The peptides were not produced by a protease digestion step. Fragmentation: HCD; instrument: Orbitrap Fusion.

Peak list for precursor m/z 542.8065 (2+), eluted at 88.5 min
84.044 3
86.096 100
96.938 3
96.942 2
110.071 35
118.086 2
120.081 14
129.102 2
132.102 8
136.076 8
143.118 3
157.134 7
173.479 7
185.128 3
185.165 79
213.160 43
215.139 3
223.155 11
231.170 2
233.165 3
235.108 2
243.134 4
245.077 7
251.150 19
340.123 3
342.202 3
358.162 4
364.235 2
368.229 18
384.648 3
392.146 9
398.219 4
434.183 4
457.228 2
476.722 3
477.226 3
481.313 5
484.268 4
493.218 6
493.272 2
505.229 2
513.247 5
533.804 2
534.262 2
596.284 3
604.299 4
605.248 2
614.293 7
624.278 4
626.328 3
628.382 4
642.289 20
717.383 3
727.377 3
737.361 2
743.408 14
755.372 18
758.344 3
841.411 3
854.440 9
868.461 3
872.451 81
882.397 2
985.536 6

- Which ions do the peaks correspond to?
  118.086: y(1)+; 231.170: y(2)+; 368.229: y(3)+; 481.313: y(4)+; 628.382: y(5)+; 743.408: y(6)+; 872.451: y(7)+; 985.536: y(8)+; 493.272: y(8)++; 213.160: b(2)+; 342.202: b(3)+; 457.228: b(4)+; 604.299: b(5)+; 717.383: b(6)+; 854.440: b(7)+; 484.268: b(8)++; 185.165: a(2)+; 533.804: precursor-H2O++; 215.139: internal-IE-CO; 223.155: internal-IH-CO; 243.134: internal-IE; 245.077: internal-ED; 251.150: internal-IH; 358.162: internal-IED; 364.235: internal-IHI; 392.146: internal-EDF; 398.219: internal-FIH; 505.229: internal-IEDF; 513.247: internal-DFIH; 84.044: Imm-E-H2O; 86.096: Imm-L/I; 110.071: Imm-H; 120.081: Imm-F

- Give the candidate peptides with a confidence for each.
  #1 VIEDFIHIV (confidence 99%)

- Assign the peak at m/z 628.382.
  It is y(5)+ at m/z 628.382: the last 5 residues (FIHIV), charge 1+.